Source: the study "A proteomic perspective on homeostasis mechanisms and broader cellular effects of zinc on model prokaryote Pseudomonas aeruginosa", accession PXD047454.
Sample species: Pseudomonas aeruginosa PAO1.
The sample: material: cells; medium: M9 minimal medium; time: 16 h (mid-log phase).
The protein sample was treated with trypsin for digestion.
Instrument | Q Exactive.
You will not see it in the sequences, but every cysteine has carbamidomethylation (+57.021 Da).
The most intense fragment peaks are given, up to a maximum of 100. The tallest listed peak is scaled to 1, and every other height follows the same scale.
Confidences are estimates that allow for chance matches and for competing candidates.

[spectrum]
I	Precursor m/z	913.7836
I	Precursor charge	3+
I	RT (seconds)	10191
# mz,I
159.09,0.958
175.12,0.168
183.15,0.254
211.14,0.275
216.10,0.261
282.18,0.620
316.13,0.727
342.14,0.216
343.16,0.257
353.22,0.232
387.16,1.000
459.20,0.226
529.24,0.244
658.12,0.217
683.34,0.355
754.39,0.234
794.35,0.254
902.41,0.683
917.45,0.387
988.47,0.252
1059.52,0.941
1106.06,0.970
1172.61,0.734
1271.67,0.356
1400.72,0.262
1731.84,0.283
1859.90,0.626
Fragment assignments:
W immonium: 159.09
y(1)+: 175.12
int(PI-CO): 183.15
int(PI): 211.14
int(API): 282.18
b(2)+: 316.13
int(EAAA): 343.16
int(AAPI): 353.22
b(3)+: 387.16
b(5)+: 529.24
y(5)+: 683.34
y(6)+: 754.39
y(7)+: 917.45
y(8)+: 988.47
y(9)+: 1059.52
y(21)++: 1106.06
y(10)+: 1172.61
y(11)+: 1271.67
y(12)+: 1400.72
Candidate: WEAAAPIAAGASQDEVIAAYAHEIER
Match probability: 90%
Modifications: none | Molecular formula: C121H183N33O40 | Monoisotopic mass: 2738.3300 Da | Mass error: -0.4 ppm | Backbone bonds with an ion: 12 of 25